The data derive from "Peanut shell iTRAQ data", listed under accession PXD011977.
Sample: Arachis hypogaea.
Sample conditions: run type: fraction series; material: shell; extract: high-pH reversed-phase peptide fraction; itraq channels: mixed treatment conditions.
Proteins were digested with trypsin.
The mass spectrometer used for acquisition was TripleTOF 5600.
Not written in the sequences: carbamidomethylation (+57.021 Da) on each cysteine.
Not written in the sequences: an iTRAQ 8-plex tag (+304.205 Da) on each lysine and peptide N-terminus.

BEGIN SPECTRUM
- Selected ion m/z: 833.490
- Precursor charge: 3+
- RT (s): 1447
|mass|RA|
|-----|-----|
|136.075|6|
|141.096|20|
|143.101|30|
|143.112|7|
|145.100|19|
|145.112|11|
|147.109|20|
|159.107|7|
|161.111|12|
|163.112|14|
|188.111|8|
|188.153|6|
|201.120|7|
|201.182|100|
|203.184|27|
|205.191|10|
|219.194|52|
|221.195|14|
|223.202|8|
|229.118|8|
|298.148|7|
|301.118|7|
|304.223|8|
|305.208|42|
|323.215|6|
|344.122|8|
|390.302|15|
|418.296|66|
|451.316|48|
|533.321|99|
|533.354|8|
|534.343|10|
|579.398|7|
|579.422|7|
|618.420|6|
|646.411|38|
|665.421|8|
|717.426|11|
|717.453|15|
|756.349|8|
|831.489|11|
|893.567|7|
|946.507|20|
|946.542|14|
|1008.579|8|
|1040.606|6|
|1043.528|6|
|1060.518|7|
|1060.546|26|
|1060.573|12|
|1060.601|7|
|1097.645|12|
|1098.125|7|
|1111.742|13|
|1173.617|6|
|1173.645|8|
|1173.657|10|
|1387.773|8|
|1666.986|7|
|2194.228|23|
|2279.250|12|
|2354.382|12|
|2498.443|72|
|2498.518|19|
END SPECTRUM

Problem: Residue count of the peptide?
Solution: The peptide has 14 residues.

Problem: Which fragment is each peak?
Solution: 344.122 (internal NDN), 390.302 (a1), 418.296 (b1), 451.316 (y1), 533.321 (b2), 618.420 (a3), 646.411 (b3), 717.453 (b4), 831.489 (b5), 946.507 (b6), 1043.528 (b7-NH3), 1060.546 (b7), 1111.742 (y4), 1173.645 (b8)

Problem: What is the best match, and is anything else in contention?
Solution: IDIANDNLVDEVKK
Conf.: firm
Other candidates: none